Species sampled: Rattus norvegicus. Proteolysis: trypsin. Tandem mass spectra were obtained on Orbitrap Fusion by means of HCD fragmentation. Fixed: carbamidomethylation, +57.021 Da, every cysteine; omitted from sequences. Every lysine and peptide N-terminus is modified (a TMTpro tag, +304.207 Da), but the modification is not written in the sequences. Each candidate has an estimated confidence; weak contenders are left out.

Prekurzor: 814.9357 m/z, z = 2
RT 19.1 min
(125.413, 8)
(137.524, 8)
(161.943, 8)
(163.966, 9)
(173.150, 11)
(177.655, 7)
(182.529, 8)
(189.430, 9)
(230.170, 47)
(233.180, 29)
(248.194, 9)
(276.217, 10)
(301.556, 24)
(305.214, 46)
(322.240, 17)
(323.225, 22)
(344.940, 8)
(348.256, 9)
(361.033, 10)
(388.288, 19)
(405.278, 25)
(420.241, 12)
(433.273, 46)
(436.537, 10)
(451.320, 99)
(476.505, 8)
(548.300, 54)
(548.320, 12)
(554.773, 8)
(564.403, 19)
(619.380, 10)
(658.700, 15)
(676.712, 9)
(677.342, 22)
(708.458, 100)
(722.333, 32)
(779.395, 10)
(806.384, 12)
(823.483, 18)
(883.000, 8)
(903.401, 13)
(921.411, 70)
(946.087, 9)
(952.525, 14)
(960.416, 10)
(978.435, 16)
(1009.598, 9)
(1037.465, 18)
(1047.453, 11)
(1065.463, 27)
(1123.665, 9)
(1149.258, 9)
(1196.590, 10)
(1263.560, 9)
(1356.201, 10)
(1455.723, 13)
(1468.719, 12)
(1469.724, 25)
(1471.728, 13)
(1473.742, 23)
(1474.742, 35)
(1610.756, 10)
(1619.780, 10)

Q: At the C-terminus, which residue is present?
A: K, that is, lysine.

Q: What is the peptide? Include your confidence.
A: QDEEDGSLK
Confidence in the match: very high

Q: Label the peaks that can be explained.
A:
451.320,y1+
564.403,y2+
708.458,y4+
823.483,y5+
952.525,y6+
1196.590,y8+
433.273,b1+
548.300,b2+
677.342,b3+
806.384,b4+
921.411,b5+
978.435,b6+
1065.463,b7+
903.401,b5-H2O+
960.416,b6-H2O+
1047.453,b7-H2O+
405.278,a1+
1037.465,a7+
305.214,tag ion